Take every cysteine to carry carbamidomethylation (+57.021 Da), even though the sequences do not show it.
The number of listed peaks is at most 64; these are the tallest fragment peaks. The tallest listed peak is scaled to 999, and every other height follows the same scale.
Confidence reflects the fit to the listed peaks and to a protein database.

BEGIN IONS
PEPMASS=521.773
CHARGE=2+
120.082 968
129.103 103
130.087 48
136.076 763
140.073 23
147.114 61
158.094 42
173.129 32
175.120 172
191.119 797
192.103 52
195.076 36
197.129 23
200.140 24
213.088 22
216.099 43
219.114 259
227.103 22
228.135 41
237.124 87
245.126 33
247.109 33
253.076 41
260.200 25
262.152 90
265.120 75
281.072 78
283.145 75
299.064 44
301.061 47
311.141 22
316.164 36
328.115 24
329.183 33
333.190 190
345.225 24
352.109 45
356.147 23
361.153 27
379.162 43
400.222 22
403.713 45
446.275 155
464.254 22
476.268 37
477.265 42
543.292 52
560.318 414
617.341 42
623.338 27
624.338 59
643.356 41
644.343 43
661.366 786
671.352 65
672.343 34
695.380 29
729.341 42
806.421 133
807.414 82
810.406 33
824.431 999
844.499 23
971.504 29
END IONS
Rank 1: AFYTNLASR (very strong)
Mods: none; Elemental formula: C47H71N13O14; Monoisotopic mass: 1041.5243 Da; Share of listed intensity explained: 83%; Cleavages seen: 8 of 8; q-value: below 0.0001; Precursor neutral mass: 1041.531 Da; Order not fixed by the main ion series: none
Peak identities: 175.120 = y1, 262.152 = y2, 333.190 = y3, 446.275 = y4, 560.318 = y5, 661.366 = y6, 824.431 = y7, 971.504 = y8, 219.114 = b2, 158.094 = y1-NH3, 245.126 = y2-NH3, 316.164 = y3-NH3, 543.292 = y5-NH3, 643.356 = y6-H2O, 644.343 = y6-NH3, 806.421 = y7-H2O, 403.713 = y7-H2O++, 191.119 = a2, 200.140 = internal NL-CO, 216.099 = internal TN, 228.135 = internal NL, 237.124 = internal YT-CO, 247.109 = internal YT-H2O, 265.120 = internal YT, 283.145 = internal FY-CO, 311.141 = internal FY, 329.183 = internal TNL, 361.153 = internal YTN-H2O, 379.162 = internal YTN, 400.222 = internal TNLA, 120.082 = immonium F, 136.076 = immonium Y

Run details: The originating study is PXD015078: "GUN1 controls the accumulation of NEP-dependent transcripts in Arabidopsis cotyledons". Taxonomy: Arabidopsis thaliana. Sample details: strain: Col-0; genotype: wild type; material: seedlings (cotyledons); treatment: lincomycin; time: 6 days after sowing; extract: soluble protein fraction. Protease used: trypsin. Note that the instrument was Q Exactive.